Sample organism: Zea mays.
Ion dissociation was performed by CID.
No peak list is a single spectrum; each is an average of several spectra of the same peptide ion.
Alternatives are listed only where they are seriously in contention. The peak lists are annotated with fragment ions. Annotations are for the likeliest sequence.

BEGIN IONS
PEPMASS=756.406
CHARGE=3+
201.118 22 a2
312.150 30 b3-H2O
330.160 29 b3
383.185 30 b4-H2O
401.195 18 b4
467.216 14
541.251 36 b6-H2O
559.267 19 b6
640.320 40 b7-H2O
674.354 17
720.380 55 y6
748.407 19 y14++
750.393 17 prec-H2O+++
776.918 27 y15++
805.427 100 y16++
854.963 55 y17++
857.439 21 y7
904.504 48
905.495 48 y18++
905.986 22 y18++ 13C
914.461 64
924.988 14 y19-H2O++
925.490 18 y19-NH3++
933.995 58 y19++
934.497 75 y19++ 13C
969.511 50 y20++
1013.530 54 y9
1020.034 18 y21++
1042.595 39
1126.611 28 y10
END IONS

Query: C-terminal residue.
Lysine, symbol K.

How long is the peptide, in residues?
Its length is 23 residues.

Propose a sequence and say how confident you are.
DLTAGTVGGAANLIVGHPFDTIK [99%]